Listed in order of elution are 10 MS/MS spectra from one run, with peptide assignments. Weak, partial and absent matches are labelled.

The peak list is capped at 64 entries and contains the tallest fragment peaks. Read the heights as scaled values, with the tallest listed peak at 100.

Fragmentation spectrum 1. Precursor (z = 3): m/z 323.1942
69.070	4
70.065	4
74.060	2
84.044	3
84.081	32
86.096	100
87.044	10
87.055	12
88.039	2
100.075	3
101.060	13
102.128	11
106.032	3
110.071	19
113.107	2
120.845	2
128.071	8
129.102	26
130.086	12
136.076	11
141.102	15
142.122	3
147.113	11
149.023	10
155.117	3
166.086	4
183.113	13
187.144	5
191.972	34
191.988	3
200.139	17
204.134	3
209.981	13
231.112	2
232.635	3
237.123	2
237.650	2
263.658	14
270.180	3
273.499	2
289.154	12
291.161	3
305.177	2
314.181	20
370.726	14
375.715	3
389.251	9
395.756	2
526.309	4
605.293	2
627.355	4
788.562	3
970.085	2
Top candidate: NILTHGK[Carbamidomethyl]K
How sure: 70%
Explained peaks:
69.070	4	?
70.065	4	?
74.060	2	y1(2+)
84.044	3	?
84.081	32	imm(K-NH3)
86.096	100	imm(L/I)
87.044	10	?
87.055	12	a1
88.039	2	?
100.075	3	?
101.060	13	?
102.128	11	?
106.032	3	?
110.071	19	imm(H)
113.107	2	?
120.845	2	?
128.071	8	?
129.102	26	y1-H2O
130.086	12	y1-NH3
136.076	11	?
141.102	15	?
142.122	3	?
147.113	11	y1
149.023	10	?
155.117	3	?
166.086	4	?
183.113	13	?
187.144	5	?
191.972	34	?
191.988	3	?
200.139	17	a2
204.134	3	?
209.981	13	?
231.112	2	?
232.635	3	?
237.123	2	?
237.650	2	?
263.658	14	y4(2+)
270.180	3	?
273.499	2	?
289.154	12	?
291.161	3	?
305.177	2	y5-H2O(2+)
314.181	20	y5(2+)
370.726	14	y6(2+)
375.715	3	?
389.251	9	y3
395.756	2	?
526.309	4	y4
605.293	2	?
627.355	4	y5
788.562	3	?
970.085	2	?

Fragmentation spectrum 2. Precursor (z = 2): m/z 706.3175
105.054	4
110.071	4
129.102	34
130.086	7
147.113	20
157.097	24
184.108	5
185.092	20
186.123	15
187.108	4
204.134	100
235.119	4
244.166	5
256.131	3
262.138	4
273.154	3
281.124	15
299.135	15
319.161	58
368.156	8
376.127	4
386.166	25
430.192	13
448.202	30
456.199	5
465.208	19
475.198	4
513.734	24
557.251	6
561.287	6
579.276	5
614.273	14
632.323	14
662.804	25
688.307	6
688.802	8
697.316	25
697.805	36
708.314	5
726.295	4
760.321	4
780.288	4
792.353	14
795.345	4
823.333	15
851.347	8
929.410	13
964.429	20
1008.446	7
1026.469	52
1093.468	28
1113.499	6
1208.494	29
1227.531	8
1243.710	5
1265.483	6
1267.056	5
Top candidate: SPNSPHC[Carbamidomethyl]AIES[Formyl]GK
How sure: 90%
Intensity explained: 89% | Bond coverage: 12 of 12
Explained peaks:
105.054	4	?
110.071	4	imm(H)
129.102	34	y1-H2O
130.086	7	y1-NH3
147.113	20	y1
157.097	24	a2
184.108	5	?
185.092	20	b2
186.123	15	y2-H2O
187.108	4	y2-NH3
204.134	100	y2
235.119	4	internal-PH
244.166	5	?
256.131	3	?
262.138	4	?
273.154	3	?
281.124	15	b3-H2O
299.135	15	b3
319.161	58	y3
368.156	8	b4-H2O
376.127	4	?
386.166	25	b4
430.192	13	y4-H2O
448.202	30	y4
456.199	5	y8-H2O(2+)
465.208	19	y8(2+)
475.198	4	?
513.734	24	y9(2+)
557.251	6	y10(2+)
561.287	6	y5
579.276	5	?
614.273	14	y11(2+)
632.323	14	y6
662.804	25	y12(2+)
688.307	6	?
688.802	8	?
697.316	25	parent-H2O(2+)
697.805	36	parent-NH3(2+)
708.314	5	internal-PHC[Carbamidomethyl]AIE
726.295	4	?
760.321	4	?
780.288	4	?
792.353	14	y7
795.345	4	?
823.333	15	?
851.347	8	b8
929.410	13	y8
964.429	20	b9
1008.446	7	y9-H2O
1026.469	52	y9
1093.468	28	b10
1113.499	6	y10
1208.494	29	b11
1227.531	8	y11
1243.710	5	?
1265.483	6	?
1267.056	5	?

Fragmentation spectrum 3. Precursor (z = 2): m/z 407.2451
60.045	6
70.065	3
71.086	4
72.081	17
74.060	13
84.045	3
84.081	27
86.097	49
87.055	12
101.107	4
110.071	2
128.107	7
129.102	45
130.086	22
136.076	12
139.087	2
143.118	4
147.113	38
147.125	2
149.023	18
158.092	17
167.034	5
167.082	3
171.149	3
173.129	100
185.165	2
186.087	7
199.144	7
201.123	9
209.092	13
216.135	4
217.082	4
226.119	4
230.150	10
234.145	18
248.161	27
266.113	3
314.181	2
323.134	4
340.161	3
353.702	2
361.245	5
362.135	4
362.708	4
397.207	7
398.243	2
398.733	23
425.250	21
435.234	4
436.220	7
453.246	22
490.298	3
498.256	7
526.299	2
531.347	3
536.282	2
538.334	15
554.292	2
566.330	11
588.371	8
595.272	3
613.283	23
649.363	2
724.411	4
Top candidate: KN[Ammonia-loss]GGIITK
How sure: 75%
Explained peaks:
60.045	6	?
70.065	3	?
71.086	4	?
72.081	17	?
74.060	13	imm(T)
84.045	3	?
84.081	27	imm(K-NH3)
86.097	49	imm(L/I)
87.055	12	?
101.107	4	a1
110.071	2	?
128.107	7	?
129.102	45	y1-H2O
130.086	22	y1-NH3
136.076	12	?
139.087	2	?
143.118	4	?
147.113	38	y1
147.125	2	?
149.023	18	?
158.092	17	?
167.034	5	?
167.082	3	?
171.149	3	?
173.129	100	?
185.165	2	?
186.087	7	?
199.144	7	?
201.123	9	?
209.092	13	b2-NH3
216.135	4	?
217.082	4	?
226.119	4	b2
230.150	10	y2-H2O
234.145	18	?
248.161	27	y2
266.113	3	b3-NH3
314.181	2	?
323.134	4	b4-NH3
340.161	3	b4
353.702	2	?
361.245	5	y3
362.135	4	?
362.708	4	?
397.207	7	?
398.243	2	parent-H2O(2+)
398.733	23	parent-NH3(2+)
425.250	21	a5
435.234	4	b5-H2O
436.220	7	b5-NH3
453.246	22	b5
490.298	3	?
498.256	7	?
526.299	2	?
531.347	3	y5
536.282	2	?
538.334	15	a6
554.292	2	?
566.330	11	b6
588.371	8	y6
595.272	3	?
613.283	23	?
649.363	2	b7-H2O
724.411	4	?

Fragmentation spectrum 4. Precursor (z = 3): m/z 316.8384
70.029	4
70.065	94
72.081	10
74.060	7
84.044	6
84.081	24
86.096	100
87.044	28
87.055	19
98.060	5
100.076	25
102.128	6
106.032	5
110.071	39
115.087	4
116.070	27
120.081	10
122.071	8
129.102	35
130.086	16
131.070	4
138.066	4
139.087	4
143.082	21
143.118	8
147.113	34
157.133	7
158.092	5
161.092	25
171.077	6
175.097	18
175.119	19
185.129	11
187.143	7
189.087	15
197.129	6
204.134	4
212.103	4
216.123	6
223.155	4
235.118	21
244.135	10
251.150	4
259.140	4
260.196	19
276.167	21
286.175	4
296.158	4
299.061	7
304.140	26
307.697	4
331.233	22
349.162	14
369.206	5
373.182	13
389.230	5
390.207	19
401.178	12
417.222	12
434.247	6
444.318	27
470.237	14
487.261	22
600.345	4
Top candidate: [Carbamidomethyl]-GPHLPNTR
How sure: 70%
Explained peaks:
70.029	4	?
70.065	94	imm(P)
72.081	10	?
74.060	7	imm(T)
84.044	6	?
84.081	24	?
86.096	100	imm(L/I)
87.044	28	?
87.055	19	a1
98.060	5	?
100.076	25	?
102.128	6	?
106.032	5	?
110.071	39	imm(H)
115.087	4	?
116.070	27	?
120.081	10	?
122.071	8	?
129.102	35	?
130.086	16	?
131.070	4	?
138.066	4	?
139.087	4	?
143.082	21	?
143.118	8	?
147.113	34	?
157.133	7	?
158.092	5	y1-NH3
161.092	25	?
171.077	6	?
175.097	18	?
175.119	19	y1
185.129	11	?
187.143	7	?
189.087	15	?
197.129	6	?
204.134	4	?
212.103	4	b2
216.123	6	?
223.155	4	internal-HL-CO
235.118	21	internal-PH
244.135	10	y4(2+)
251.150	4	internal-HL
259.140	4	y2-NH3
260.196	19	?
276.167	21	y2
286.175	4	?
296.158	4	?
299.061	7	?
304.140	26	?
307.697	4	?
331.233	22	?
349.162	14	b3
369.206	5	y6(2+)
373.182	13	y3-NH3
389.230	5	?
390.207	19	y3
401.178	12	?
417.222	12	?
434.247	6	?
444.318	27	?
470.237	14	y4-NH3
487.261	22	y4
600.345	4	y5

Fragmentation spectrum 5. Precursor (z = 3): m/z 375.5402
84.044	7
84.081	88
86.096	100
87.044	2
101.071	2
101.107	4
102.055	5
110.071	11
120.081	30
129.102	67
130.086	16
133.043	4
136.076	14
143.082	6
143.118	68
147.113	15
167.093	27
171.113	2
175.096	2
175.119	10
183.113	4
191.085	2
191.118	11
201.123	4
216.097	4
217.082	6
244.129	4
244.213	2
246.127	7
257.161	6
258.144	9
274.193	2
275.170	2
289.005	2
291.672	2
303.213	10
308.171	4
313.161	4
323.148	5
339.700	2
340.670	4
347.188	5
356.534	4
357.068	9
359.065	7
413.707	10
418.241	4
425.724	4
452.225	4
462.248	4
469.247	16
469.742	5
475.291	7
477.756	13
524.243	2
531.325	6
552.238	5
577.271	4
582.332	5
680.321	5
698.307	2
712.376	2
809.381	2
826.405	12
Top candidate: GLKDELH[Carbamidomethyl]QK
How sure: 75%
Explained peaks:
84.044	7	imm(E-H2O)
84.081	88	imm(K-NH3)
86.096	100	imm(L/I)
87.044	2	?
101.071	2	imm(Q)
101.107	4	imm(K)
102.055	5	imm(E)
110.071	11	imm(H)
120.081	30	?
129.102	67	y1-H2O
130.086	16	y1-NH3
133.043	4	?
136.076	14	?
143.082	6	?
143.118	68	a2
147.113	15	y1
167.093	27	?
171.113	2	b2
175.096	2	?
175.119	10	?
183.113	4	?
191.085	2	?
191.118	11	?
201.123	4	?
216.097	4	?
217.082	6	?
244.129	4	internal-KD
244.213	2	?
246.127	7	?
257.161	6	y2-H2O
258.144	9	y2-NH3
274.193	2	?
275.170	2	y2
289.005	2	?
291.672	2	y4(2+)
303.213	10	?
308.171	4	internal-LH[Carbamidomethyl]
313.161	4	?
323.148	5	internal-H[Carbamidomethyl]Q
339.700	2	?
340.670	4	?
347.188	5	y5-H2O(2+)
356.534	4	y8(3+)
357.068	9	?
359.065	7	?
413.707	10	y6(2+)
418.241	4	?
425.724	4	b7(2+)
452.225	4	y3-NH3
462.248	4	?
469.247	16	y3
469.742	5	?
475.291	7	?
477.756	13	y7(2+)
524.243	2	?
531.325	6	?
552.238	5	internal-DELH[Carbamidomethyl]
577.271	4	?
582.332	5	y4
680.321	5	?
698.307	2	?
712.376	2	?
809.381	2	y6-NH3
826.405	12	y6

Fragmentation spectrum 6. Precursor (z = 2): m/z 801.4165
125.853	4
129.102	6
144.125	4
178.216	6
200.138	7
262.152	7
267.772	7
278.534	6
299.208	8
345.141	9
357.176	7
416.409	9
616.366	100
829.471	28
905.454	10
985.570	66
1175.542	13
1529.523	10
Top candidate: KAVQAAQDGQTLESR
How sure: 75%
Explained peaks:
125.853	4	?
129.102	6	?
144.125	4	?
178.216	6	?
200.138	7	b2
262.152	7	y2
267.772	7	?
278.534	6	?
299.208	8	b3
345.141	9	?
357.176	7	?
416.409	9	?
616.366	100	?
829.471	28	?
905.454	10	?
985.570	66	?
1175.542	13	y11
1529.523	10	?

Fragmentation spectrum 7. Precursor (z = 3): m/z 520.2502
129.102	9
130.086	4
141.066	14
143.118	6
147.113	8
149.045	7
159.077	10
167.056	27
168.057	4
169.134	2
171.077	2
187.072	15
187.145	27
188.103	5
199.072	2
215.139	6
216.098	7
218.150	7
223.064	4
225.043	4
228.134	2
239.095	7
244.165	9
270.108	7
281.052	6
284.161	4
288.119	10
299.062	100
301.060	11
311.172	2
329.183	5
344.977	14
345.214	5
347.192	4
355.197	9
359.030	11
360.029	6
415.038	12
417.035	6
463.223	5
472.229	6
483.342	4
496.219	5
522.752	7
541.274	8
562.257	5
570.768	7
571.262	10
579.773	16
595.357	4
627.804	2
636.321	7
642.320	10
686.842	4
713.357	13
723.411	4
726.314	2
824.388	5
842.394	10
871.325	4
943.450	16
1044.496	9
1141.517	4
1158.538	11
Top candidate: ADTINTTEATH[Carbamidomethyl]EAK
How sure: 90%
Intensity explained: 41% | Bond coverage: 12 of 13
Explained peaks:
129.102	9	y1-H2O
130.086	4	y1-NH3
141.066	14	?
143.118	6	?
147.113	8	y1
149.045	7	?
159.077	10	a2
167.056	27	?
168.057	4	?
169.134	2	?
171.077	2	?
187.072	15	b2
187.145	27	?
188.103	5	?
199.072	2	?
215.139	6	?
216.098	7	?
218.150	7	y2
223.064	4	?
225.043	4	?
228.134	2	?
239.095	7	?
244.165	9	?
270.108	7	b3-H2O
281.052	6	?
284.161	4	?
288.119	10	b3
299.062	100	?
301.060	11	?
311.172	2	?
329.183	5	y3-H2O
344.977	14	?
345.214	5	?
347.192	4	y3
355.197	9	?
359.030	11	?
360.029	6	?
415.038	12	?
417.035	6	?
463.223	5	y8-H2O(2+)
472.229	6	y8(2+)
483.342	4	?
496.219	5	internal-EATH[Carbamidomethyl]
522.752	7	y9(2+)
541.274	8	y4
562.257	5	?
570.768	7	y10-H2O(2+)
571.262	10	y10-NH3(2+)
579.773	16	y10(2+)
595.357	4	?
627.804	2	y11-NH3(2+)
636.321	7	y11(2+)
642.320	10	y5
686.842	4	y12(2+)
713.357	13	y6
723.411	4	?
726.314	2	?
824.388	5	y7-H2O
842.394	10	y7
871.325	4	?
943.450	16	y8
1044.496	9	y9
1141.517	4	y10-NH3
1158.538	11	y10

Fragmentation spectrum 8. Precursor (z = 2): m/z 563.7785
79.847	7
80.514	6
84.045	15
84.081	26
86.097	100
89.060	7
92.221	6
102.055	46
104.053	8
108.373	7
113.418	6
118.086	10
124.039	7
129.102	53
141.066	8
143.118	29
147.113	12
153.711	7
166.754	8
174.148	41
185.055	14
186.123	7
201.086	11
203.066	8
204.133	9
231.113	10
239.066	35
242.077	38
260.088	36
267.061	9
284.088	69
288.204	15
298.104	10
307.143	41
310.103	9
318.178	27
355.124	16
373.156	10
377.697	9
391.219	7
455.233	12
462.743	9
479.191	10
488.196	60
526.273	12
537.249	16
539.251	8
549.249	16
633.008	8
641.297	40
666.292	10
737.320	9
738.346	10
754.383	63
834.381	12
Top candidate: DSGILDAH[Carbamidomethyl]NK
How sure: 40%
Runners-up: DSGILDAHNK[Carbamidomethyl], probability 10%
The site of the modification is ambiguous.
Explained peaks for the leading candidate:
79.847	7	?
80.514	6	?
84.045	15	?
84.081	26	imm(K-NH3)
86.097	100	imm(L/I)
89.060	7	?
92.221	6	?
102.055	46	?
104.053	8	?
108.373	7	?
113.418	6	?
118.086	10	?
124.039	7	?
129.102	53	y1-H2O
141.066	8	?
143.118	29	?
147.113	12	y1
153.711	7	?
166.754	8	?
174.148	41	?
185.055	14	b2-H2O
186.123	7	?
201.086	11	?
203.066	8	b2
204.133	9	?
231.113	10	?
239.066	35	?
242.077	38	b3-H2O
260.088	36	b3
267.061	9	?
284.088	69	?
288.204	15	?
298.104	10	?
307.143	41	?
310.103	9	?
318.178	27	?
355.124	16	?
373.156	10	?
377.697	9	y6(2+)
391.219	7	?
455.233	12	y3
462.743	9	y8(2+)
479.191	10	?
488.196	60	?
526.273	12	y4
537.249	16	?
539.251	8	?
549.249	16	?
633.008	8	?
641.297	40	y5
666.292	10	?
737.320	9	?
738.346	10	?
754.383	63	y6
834.381	12	?

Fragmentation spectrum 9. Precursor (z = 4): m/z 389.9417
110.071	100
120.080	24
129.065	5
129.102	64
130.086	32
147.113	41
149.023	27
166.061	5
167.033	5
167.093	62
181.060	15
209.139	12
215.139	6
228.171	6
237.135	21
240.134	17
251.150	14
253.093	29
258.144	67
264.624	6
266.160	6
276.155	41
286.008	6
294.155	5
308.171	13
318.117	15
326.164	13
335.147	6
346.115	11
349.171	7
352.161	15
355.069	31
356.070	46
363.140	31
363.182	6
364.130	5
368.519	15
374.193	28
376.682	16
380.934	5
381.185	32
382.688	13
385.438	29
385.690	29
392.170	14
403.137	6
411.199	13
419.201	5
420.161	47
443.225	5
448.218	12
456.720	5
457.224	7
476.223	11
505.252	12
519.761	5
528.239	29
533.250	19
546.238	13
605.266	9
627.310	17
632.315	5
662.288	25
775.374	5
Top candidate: [Carbamidomethyl]-ENHLEIHVHDEK
How sure: 20%
Runners-up: ENH[Carbamidomethyl]LEIHVHDEK, probability 10%
The site of the modification is ambiguous.
Explained peaks for the leading candidate:
110.071	100	imm(H)
120.080	24	?
129.065	5	?
129.102	64	y1-H2O
130.086	32	y1-NH3
147.113	41	y1
149.023	27	?
166.061	5	?
167.033	5	?
167.093	62	?
181.060	15	?
209.139	12	internal-HV-CO
215.139	6	?
228.171	6	?
237.135	21	internal-HV
240.134	17	?
251.150	14	internal-HL
253.093	29	internal-HD
258.144	67	y2-H2O
264.624	6	y4(2+)
266.160	6	?
276.155	41	y2
286.008	6	?
294.155	5	?
308.171	13	?
318.117	15	?
326.164	13	?
335.147	6	?
346.115	11	?
349.171	7	?
352.161	15	internal-VHD
355.069	31	?
356.070	46	?
363.140	31	?
363.182	6	?
364.130	5	?
368.519	15	?
374.193	28	internal-HVH
376.682	16	?
380.934	5	?
381.185	32	?
382.688	13	y6(2+)
385.438	29	parent-H2O(4+)
385.690	29	parent-H2O(4+) 13C
392.170	14	?
403.137	6	?
411.199	13	?
419.201	5	?
420.161	47	b3-H2O
443.225	5	?
448.218	12	?
456.720	5	b7-H2O(2+)
457.224	7	?
476.223	11	?
505.252	12	?
519.761	5	?
528.239	29	y4
533.250	19	b4-H2O
546.238	13	?
605.266	9	?
627.310	17	y5
632.315	5	?
662.288	25	b5-H2O
775.374	5	b6-H2O

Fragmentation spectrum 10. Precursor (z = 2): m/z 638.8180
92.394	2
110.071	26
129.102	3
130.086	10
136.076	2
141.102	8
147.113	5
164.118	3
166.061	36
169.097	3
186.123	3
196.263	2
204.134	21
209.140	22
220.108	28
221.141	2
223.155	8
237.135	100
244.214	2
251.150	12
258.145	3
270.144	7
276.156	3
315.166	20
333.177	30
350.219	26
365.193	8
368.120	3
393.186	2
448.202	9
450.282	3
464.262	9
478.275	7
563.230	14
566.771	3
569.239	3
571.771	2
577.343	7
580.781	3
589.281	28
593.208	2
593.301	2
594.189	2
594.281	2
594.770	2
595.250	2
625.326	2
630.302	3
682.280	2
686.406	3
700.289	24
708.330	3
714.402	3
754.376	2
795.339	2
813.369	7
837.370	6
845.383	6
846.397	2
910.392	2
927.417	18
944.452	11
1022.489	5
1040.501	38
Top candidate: VHLNLHDDE[Carbamidomethyl]K
How sure: 75%
Explained peaks:
92.394	2	?
110.071	26	imm(H)
129.102	3	y1-H2O
130.086	10	y1-NH3
136.076	2	?
141.102	8	?
147.113	5	y1
164.118	3	?
166.061	36	?
169.097	3	?
186.123	3	?
196.263	2	?
204.134	21	?
209.140	22	a2
220.108	28	?
221.141	2	?
223.155	8	internal-HL-CO
237.135	100	b2
244.214	2	?
251.150	12	internal-HL
258.145	3	?
270.144	7	?
276.156	3	?
315.166	20	y2-H2O
333.177	30	y2
350.219	26	b3
365.193	8	internal-HLN
368.120	3	internal-HDD
393.186	2	?
448.202	9	y3
450.282	3	?
464.262	9	b4
478.275	7	internal-HLNL
563.230	14	y4
566.771	3	?
569.239	3	?
571.771	2	?
577.343	7	b5
580.781	3	?
589.281	28	y9(2+)
593.208	2	?
593.301	2	?
594.189	2	?
594.281	2	?
594.770	2	?
595.250	2	?
625.326	2	?
630.302	3	parent-NH3(2+)
682.280	2	y5-H2O
686.406	3	a6
700.289	24	y5
708.330	3	?
714.402	3	b6
754.376	2	?
795.339	2	?
813.369	7	y6
837.370	6	?
845.383	6	?
846.397	2	?
910.392	2	y7-NH3
927.417	18	y7
944.452	11	b8
1022.489	5	y8-H2O
1040.501	38	y8

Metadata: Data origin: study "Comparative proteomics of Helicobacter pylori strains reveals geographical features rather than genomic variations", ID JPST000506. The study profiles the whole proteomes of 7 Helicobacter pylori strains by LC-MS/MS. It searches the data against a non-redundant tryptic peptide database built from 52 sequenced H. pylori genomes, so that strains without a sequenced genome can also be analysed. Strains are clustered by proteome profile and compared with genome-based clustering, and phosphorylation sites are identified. Sample conditions: organism: Helicobacter pylori. Peptides were generated by digestion with trypsin.